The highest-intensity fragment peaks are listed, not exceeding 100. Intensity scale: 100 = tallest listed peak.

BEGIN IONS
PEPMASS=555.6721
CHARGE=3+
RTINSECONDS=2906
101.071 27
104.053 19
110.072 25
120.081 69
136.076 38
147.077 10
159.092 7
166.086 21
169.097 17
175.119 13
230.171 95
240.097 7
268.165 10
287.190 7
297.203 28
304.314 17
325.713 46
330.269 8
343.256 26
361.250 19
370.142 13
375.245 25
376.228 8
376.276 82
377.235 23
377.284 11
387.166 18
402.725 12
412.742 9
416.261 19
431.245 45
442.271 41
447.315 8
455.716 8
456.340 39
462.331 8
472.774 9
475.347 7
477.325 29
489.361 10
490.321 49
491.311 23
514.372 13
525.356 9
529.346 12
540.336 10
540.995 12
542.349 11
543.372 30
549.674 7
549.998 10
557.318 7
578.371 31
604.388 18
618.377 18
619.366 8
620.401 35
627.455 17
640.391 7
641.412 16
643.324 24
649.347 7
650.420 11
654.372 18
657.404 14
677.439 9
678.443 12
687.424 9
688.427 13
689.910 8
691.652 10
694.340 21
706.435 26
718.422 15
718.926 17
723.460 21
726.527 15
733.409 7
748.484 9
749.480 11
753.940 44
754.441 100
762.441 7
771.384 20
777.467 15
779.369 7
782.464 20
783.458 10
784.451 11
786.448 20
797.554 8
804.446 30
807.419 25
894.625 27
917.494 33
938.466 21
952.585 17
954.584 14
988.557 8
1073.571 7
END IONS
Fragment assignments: 376.28 = y1, 477.33 = y2, 578.37 = y3, 677.44 = y4, 748.48 = y5, 377.24 = b1, 490.32 = b2, 619.37 = b3, 733.41 = b4, 804.45 = b5, 462.33 = a2, 549.67 = p-H2O+++, 550.00 = p-NH3+++, 120.08 = imm(F), 230.17 = intact tag
Possible identities: {"(tmt)-FLENALAVTTK(tmt)": "confident, 99%"}
Modified residues: a TMT 6/10/11-plex tag on the N-terminus and a TMT 6/10/11-plex tag on K11
Monoisotopic mass: 1663.9915 Da
Intensity explained: 23%
Bond coverage: 10 of 10
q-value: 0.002
Species: Rattus norvegicus
Observed mass: 1663.994 Da
Order taken from the database: none

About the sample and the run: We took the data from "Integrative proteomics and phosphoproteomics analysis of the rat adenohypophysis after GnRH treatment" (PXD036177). Species of origin: Rattus norvegicus. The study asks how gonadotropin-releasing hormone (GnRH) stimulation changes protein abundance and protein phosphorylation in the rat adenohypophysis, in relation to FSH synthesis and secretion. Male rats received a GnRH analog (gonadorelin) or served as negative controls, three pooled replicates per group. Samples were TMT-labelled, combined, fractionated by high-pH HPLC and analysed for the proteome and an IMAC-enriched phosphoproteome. Sample conditions: material: adenohypophysis; multiplexed conditions: negative control and GnRH (gonadorelin) treated. Proteins were digested with trypsin. The spectra come from Q Exactive HF, and fragmentation was by HCD.